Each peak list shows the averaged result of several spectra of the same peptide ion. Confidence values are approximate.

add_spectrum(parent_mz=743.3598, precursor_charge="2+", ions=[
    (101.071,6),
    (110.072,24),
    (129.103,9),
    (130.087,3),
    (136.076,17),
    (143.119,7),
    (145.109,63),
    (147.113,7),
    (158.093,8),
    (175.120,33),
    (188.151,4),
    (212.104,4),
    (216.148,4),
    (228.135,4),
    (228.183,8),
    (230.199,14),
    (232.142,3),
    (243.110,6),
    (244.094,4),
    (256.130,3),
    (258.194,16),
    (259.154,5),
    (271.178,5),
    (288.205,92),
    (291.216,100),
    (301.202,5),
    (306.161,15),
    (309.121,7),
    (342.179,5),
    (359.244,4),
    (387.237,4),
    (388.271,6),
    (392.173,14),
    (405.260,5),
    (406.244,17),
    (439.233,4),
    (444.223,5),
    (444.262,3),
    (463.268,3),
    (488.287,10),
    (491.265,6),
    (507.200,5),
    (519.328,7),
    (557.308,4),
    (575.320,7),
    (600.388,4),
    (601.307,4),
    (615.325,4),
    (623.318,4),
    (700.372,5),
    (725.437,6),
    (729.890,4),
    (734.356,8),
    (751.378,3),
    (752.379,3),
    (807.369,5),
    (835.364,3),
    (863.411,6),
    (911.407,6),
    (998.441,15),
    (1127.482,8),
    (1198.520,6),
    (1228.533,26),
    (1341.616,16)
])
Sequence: [iTRAQ4plex]-ITESC[Carbamidomethyl]QYGDIR (99%)
Elemental formula: C59[13C]3H100N17[15N]O22S | Calculated monoisotopic mass: 1484.7051 Da | Matched intensity: 50% | Bonds covered: 8 of 10
Matched peaks: 288.205 is y2; 145.109 is tag ion; 175.120 is y1; 1228.533 is y10; 136.076 is immonium Y; 258.194 is b1; 998.441 is y8; 230.199 is a1; 488.287 is b3; 1127.482 is y9; 734.356 is prec-H2O(2+); 158.093 is y1-NH3; 575.320 is b4; 863.411 is b6; 1198.520 is b9; 911.407 is y7; 101.071 is immonium Q; 271.178 is y2-NH3; 359.244 is b2; 623.318 is y5; 557.308 is b4-H2O; 751.378 is y6

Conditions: The origin of the sample is Plasmodium falciparum. Fragmentation: HCD.